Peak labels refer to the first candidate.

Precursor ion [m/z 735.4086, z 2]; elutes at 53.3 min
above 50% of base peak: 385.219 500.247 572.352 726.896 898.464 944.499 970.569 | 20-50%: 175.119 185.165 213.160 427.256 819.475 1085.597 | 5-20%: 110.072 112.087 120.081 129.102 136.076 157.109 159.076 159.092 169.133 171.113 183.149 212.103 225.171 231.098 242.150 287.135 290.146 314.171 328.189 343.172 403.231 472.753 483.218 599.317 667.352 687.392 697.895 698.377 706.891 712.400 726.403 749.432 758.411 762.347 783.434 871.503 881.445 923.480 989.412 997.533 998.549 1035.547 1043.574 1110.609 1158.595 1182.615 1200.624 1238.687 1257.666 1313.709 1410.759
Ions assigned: 572.352 y5; 758.411 y7 +AD; 871.503 y8 +L; 970.569 y9 +V; 1085.597 y10 +D; 1200.624 y11 +D; 1313.709 y12 +I; 385.219 b3 +RID; 500.247 b4 +D; 599.317 b5 +V; 712.400 b6 +L; 783.434 b7 +A; 898.464 b8 +D; 997.533 b9 +V; 1110.609 b10 +I; 1238.687 b11 +Q; 697.895 b12^2 +R; 343.172 y3-NH3; 1182.615 y11-H2O; 483.218 b4-NH3; 881.445 b8-NH3; 726.403 precursor-H2O^2; 726.896 precursor-NH3^2; 185.165 int(VL-CO); 213.160 int(VL); 242.150 int(IQ); 328.189 int(DVL); 112.087 Imm-R-NH3
Plausible peptides: {"RIDDVLADVIQRG": "99%"}
Modified residues: none | Elemental formula: C62H108N20O21 | Calculated monoisotopic mass: 1468.7998 Da | Error: +1.9 ppm | Source protein: Potassium channel beta chain (FRAAL5130, Q0RFH3)

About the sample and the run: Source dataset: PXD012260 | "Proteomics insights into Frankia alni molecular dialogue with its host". Derived from Frankia alni ACN14a. The sample: strain: ACN14a. The protease used was trypsin. These spectra were measured on Q Exactive.